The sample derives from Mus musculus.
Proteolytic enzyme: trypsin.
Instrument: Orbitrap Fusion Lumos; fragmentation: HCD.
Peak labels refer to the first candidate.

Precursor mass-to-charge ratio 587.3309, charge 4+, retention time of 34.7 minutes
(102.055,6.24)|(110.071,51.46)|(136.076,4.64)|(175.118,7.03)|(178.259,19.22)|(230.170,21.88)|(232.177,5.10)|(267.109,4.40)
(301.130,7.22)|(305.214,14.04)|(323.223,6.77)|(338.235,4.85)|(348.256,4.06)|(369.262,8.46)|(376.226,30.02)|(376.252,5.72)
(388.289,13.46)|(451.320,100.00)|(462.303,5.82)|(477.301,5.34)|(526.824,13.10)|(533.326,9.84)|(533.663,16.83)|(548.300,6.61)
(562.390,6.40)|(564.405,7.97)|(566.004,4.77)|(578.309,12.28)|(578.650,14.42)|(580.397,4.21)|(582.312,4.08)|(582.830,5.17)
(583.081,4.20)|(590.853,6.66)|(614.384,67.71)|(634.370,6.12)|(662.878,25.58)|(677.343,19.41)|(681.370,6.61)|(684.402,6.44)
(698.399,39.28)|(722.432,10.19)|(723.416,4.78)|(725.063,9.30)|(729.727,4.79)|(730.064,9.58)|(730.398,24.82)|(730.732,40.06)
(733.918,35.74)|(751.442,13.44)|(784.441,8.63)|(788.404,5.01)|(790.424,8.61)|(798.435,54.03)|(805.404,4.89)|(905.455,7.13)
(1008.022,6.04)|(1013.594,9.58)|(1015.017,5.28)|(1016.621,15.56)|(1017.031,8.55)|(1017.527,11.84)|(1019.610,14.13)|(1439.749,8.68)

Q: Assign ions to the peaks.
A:
451.320 y1
614.384 y2
751.442 y3
376.226 y3²⁺
805.404 y11²⁺
369.262 b1²⁺
462.303 b2²⁺
526.824 b3²⁺
590.853 b4²⁺
634.370 b5²⁺
662.878 b6²⁺
698.399 b7²⁺
733.918 b8²⁺
798.435 b9²⁺
578.309 b10³⁺
582.830 precursor-H2O⁴⁺
583.081 precursor-NH3⁴⁺
267.109 int. EH
301.130 int. HY
102.055 imm(E)
110.071 imm(H)
136.076 imm(Y)
305.214 cleaved tag

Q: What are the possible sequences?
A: [TMTpro]-K[TMTpro]WEQSGAAEHYK[TMTpro] 0.99

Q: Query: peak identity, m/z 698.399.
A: The identity of the m/z 698.399 peak is b7²⁺: the first 7 residues (KWEQSGA), charge 2+.

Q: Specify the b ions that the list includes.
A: b1, b2, b3, b4, b5, b6, b7, b8, b9 and b10.

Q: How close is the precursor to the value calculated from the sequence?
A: The error is -0.2 ppm relative to the theoretical m/z of 587.3310.